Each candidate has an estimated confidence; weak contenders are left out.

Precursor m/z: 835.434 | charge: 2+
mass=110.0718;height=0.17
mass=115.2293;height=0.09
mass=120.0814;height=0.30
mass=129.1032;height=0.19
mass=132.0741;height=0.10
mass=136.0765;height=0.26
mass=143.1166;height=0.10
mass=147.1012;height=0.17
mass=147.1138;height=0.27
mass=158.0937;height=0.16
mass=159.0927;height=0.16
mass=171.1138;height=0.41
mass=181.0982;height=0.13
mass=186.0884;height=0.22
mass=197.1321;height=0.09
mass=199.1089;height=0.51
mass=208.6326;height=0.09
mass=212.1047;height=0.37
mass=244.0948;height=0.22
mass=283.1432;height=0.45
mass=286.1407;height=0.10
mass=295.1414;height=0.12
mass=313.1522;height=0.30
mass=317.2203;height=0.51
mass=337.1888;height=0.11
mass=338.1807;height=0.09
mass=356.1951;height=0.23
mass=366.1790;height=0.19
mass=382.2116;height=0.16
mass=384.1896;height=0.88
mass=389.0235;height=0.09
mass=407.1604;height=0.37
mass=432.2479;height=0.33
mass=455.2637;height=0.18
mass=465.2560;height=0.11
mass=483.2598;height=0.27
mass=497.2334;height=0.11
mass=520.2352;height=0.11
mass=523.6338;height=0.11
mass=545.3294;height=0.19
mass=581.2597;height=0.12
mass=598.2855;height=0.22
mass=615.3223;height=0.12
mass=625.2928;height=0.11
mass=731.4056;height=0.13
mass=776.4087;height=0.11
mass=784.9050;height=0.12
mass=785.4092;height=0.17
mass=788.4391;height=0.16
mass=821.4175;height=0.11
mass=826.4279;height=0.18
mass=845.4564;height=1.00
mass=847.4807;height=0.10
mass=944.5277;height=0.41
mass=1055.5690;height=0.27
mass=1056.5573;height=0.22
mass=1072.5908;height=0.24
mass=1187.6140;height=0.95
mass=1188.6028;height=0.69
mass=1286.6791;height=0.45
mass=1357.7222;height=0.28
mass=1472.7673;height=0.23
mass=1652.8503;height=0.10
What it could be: {"TPNAVDQVGGWLN(+0.98)GLK": "99%"}
Modifications: deamidation on N13 | Formula: C74H116N20O24 | Explained intensity: 73% | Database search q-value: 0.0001 | From protein: Protein AFG1 (AFG1, P32317) | Protein positions: 79-94 | Organism: Saccharomyces cerevisiae | Residues the ladder does not order: G14-L15
Assigned peaks:
* 147.1138 = y1
* 317.2203 = y3
* 432.2479 = y4
* 545.3294 = y5
* 731.4056 = y6
* 788.4391 = y7
* 845.4564 = y8
* 944.5277 = y9
* 1072.5908 = y10
* 1187.6140 = y11
* 1286.6791 = y12
* 1357.7222 = y13
* 784.9050 = y15++
* 199.1089 = b2
* 313.1522 = b3
* 384.1896 = b4
* 483.2598 = b5
* 598.2855 = b6
* 129.1032 = y1-H2O
* 1055.5690 = y10-NH3
* 181.0982 = b2-H2O
* 295.1414 = b3-H2O
* 366.1790 = b4-H2O
* 581.2597 = b6-NH3
* 171.1138 = a2
* 356.1951 = a4
* 455.2637 = a5
* 826.4279 = p-H2O++
* 158.0937 = int(NA-CO)
* 186.0884 = int(NA)
* 212.1047 = int(PN)
* 244.0948 = int(DQ)
* 283.1432 = int(PNA)
* 286.1407 = int(AVD)
* 382.2116 = int(PNAV)
* 159.0927 = immonium W
* 785.4092 = y15++ 13C

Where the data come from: The sample is from Saccharomyces cerevisiae. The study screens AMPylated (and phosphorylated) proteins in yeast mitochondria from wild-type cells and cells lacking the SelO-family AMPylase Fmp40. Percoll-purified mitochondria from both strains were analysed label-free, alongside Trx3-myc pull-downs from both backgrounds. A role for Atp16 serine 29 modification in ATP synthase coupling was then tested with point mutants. Sample conditions: material: mitochondria; genotype: wild type; method: Orbitrap Exploris 480, DDA positive mode. The peptides come from proteins digested with trypsin. The peptide ions were fragmented by HCD.